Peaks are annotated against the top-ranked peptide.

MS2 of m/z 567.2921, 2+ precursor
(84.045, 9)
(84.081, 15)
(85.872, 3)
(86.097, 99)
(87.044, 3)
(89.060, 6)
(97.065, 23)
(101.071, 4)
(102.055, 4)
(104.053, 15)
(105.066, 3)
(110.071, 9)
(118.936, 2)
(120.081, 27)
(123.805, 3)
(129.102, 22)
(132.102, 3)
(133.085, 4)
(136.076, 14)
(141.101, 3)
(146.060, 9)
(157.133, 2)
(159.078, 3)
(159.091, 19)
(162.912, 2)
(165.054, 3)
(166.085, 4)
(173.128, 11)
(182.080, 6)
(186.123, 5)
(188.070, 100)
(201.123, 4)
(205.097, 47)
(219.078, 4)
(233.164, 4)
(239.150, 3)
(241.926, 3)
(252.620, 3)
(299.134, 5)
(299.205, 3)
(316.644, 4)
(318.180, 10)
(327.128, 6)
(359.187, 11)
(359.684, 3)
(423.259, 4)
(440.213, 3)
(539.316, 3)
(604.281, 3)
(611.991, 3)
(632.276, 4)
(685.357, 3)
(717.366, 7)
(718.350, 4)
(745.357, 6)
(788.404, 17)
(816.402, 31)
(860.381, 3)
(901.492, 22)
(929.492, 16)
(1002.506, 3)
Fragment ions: y1 205.097, y2 318.180, b2 219.078, b4^2+ 252.620, b5 632.276, b5^2+ 316.644, b6 745.357, b7 816.402, b8 929.492, a6 717.366, a7 788.404, a8 901.492, imm. E-H2O 84.045, imm. L/I 86.097, imm. Q 101.071, imm. E 102.055, imm. M 104.053, imm. W 159.091
First choice: MSERQLALW - confident, 99%
Chemical formula: C50H80N14O14S
Calculated mass: 1132.5699 Da
Mass error: -0.2 ppm
Matched intensity: 48%
Bonds covered: 6 of 8
Measured neutral mass: 1132.570 Da
Order taken from the database: M1-S2, E3-R4

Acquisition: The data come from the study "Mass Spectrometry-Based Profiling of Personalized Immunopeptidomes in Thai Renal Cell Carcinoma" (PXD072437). Sample organism: Homo sapiens. The sample: material: kidney tumour tissue; clinical group: renal cell carcinoma; extract: HLA class I immunopeptides (W6/32 immunoprecipitation); fraction: 6. These peptides were analyzed without prior protease digestion. The instrument was Q Exactive HF.